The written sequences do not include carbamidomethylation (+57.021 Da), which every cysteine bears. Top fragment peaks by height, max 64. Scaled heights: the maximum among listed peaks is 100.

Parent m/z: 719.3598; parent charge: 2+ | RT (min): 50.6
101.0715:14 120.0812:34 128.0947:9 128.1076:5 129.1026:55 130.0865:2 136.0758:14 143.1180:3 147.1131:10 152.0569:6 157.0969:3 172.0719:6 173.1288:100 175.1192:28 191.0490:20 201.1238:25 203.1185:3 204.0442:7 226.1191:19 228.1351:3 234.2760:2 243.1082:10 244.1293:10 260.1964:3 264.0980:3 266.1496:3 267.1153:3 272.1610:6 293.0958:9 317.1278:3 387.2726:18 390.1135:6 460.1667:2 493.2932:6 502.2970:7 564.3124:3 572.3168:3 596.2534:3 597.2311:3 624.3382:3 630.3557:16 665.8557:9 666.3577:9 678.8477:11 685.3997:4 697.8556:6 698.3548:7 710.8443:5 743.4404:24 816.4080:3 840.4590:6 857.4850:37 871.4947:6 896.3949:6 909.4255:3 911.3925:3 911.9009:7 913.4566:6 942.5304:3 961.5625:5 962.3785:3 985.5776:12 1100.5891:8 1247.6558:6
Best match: (+43.01)-M(+15.99)FDKNLQDLVR, 99%
Chemical formula: C61H100N18O20S | Precursor mass error: -2.2 ppm | Cleavages seen: 9 of 10 | Source protein: AP-3 complex subunit delta-1 (AP3D1, O14617) | Location: 13-23 | Taxon: Homo sapiens | Precursor neutral mass: 1436.705 Da | Residues whose order the peaks leave open: L9-V10
Identified fragments:
m/z 857.4850: y_7
m/z 120.0812: immonium F
m/z 175.1192: y_1
m/z 743.4404: y_6
m/z 191.0490: b_1
m/z 387.2726: y_3
m/z 630.3557: y_5
m/z 101.0715: immonium Q
m/z 985.5776: y_8
m/z 1100.5891: y_9
m/z 502.2970: y_4
m/z 493.2932: y_8^2
m/z 1247.6558: y_10
m/z 840.4590: y_7-NH3
m/z 710.8443: prec-NH3^2
m/z 624.3382: y_10^2

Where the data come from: The sample originates from Homo sapiens. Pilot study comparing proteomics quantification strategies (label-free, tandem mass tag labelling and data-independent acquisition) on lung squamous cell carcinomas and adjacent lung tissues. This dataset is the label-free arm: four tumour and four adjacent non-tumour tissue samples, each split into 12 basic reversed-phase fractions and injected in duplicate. Conditions of this sample: material: lung tissue; clinical group: lung squamous cell carcinoma tumor; method: label-free LC-MS/MS, Q Exactive, basic reversed-phase fractionation; fraction: bRPLC fraction 04. Cleaved with trypsin. The peptide ions were fragmented by HCD.